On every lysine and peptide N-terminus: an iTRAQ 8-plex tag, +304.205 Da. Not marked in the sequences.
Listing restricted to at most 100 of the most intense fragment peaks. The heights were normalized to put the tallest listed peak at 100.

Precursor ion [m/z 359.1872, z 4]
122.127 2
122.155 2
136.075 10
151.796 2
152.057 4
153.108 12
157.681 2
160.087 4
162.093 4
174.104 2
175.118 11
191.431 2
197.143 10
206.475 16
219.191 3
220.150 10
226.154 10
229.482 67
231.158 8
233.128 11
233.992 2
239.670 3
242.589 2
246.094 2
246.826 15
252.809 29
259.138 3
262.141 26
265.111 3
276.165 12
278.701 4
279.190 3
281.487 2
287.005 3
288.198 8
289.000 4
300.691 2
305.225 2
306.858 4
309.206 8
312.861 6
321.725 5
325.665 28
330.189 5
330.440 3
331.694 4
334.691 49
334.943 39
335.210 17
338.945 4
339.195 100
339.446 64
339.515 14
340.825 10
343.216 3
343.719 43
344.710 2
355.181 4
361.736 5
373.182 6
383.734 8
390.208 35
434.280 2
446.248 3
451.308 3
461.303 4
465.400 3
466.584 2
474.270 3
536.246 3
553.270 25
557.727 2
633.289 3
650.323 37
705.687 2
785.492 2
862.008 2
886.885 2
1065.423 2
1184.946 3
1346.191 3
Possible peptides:
- RRS(ph)PYNTR (confidence 99%)
PTMs: phosphorylation on S3 | Formula: C50[13C]7H97N21[15N]O19P | Precursor error: -3.2 ppm | Matched intensity: 41% | Backbone bonds with an ion: 7 of 7 | Source protein: EGF-like domain-containing protein (PHATRDRAFT_42990, B7FQ92) | Protein positions: 880-887 | Protein's organism: Phaeodactylum tricornutum | Order taken from the database: none
Fragment annotation: y1 +R = 175.118, y2 +T = 276.165, y3 +N = 390.208, y4 +Y = 553.270, y5 +P = 650.323, y5 2+ = 325.665, b1 2+ +R = 231.158, b2 2+ +R = 309.206, b2 3+ = 206.475, b3 3+ +S(ph) = 262.141, y2-NH3 = 259.138, y3-NH3 = 373.182, y4-NH3 = 536.246, y5-NH3 = 633.289, b3-H3PO4 2+ = 343.719, p-H3PO4 4+ = 334.691, immonium Y = 136.075, p-H3PO4 4+ isotope = 334.943

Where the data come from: The biological source of the sample is Phaeodactylum tricornutum. Recorded for this sample: material: cells. Protease: trypsin. Instrument | LTQ Orbitrap Velos.